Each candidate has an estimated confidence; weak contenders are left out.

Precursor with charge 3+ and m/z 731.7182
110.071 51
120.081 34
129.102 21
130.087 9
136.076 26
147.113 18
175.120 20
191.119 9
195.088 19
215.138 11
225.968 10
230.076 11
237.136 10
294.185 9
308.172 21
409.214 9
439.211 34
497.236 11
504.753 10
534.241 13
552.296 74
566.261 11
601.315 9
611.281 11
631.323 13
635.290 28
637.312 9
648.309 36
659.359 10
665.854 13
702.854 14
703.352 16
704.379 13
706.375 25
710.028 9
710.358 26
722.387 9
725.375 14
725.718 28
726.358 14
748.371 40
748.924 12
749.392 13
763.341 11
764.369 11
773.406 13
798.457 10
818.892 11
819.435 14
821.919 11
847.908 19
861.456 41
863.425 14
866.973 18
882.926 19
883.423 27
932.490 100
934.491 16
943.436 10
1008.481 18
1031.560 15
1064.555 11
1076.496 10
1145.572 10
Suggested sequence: GHIMIPGINDNVALLTEEEK (confidence 90%)
Theoretical neutral mass: 2192.1147 Da
Backbone bonds with an ion: 12 of 19
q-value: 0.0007
Neutral mass: 2192.133 Da
Order not fixed by the main ion series: G1-H2, P6-G7, I8-N11
Interpreted peaks:
* 932.49 = y8
* 552.30 = b5
* 110.07 = imm H
* 861.46 = y7
* 748.37 = y6
* 439.21 = b4
* 725.72 = prec-18^3
* 635.29 = y5
* 706.38 = b7
* 308.17 = b3
* 129.10 = y1-18
* 195.09 = b2
* 147.11 = y1
* 1031.56 = y9
* 534.24 = y4
* 631.32 = b12^2
* 215.14 = int LT
* 230.08 = int ND
* 611.28 = int PGINDN
* 497.24 = int PGIND
* 130.09 = y1-17

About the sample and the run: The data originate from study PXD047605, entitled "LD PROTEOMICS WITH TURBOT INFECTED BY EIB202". This sample is of Scophthalmus maximus origin. Conditions of this sample: material: liver lipid droplets; time: 48 hours post-injection; treatment: PBS injection (control). Enzyme used for proteolysis: trypsin. Mass spectrometer: Q Exactive HF. Fragmentation method: HCD.